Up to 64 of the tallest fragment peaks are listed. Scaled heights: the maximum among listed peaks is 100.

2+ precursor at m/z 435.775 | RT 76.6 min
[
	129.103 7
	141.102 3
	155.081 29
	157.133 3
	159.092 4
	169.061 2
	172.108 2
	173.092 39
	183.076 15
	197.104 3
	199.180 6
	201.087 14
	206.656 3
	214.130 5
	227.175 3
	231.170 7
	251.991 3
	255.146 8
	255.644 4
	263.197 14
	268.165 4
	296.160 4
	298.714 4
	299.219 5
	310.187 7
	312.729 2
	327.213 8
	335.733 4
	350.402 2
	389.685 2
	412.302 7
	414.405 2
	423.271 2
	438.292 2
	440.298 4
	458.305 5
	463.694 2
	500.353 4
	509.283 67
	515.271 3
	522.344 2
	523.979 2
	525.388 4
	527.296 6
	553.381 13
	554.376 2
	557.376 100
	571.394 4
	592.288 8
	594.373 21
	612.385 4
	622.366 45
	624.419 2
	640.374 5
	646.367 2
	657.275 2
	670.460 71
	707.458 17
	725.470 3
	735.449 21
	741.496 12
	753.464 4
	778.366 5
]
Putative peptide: EAGLRLVL (about even); alternatively EALGRLVL (about even)
These differ by one swap of neighbours.
Annotated peaks for the first candidate: 173.092: a2, 183.076: b2-18, 201.087: b2, 231.170: y2, 255.146: b5-18^2, 298.714: y5-17^2, 327.213: GLR internal, 335.733: y6^2, 440.298: GLRL internal, 500.353: y4, 509.283: b5-18, 527.296: b5, 612.385: a6, 622.366: b6-18, 640.374: b6, 670.460: y6, 741.496: y7

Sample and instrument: Species of origin: Homo sapiens. Experimental condition: material: L-PRF conditioned medium; extract: conditioned medium, 3 kDa ultrafiltration. Proteolysis was carried out with trypsin. The instrument was LTQ Orbitrap Elite, and the fragmentation method was HCD.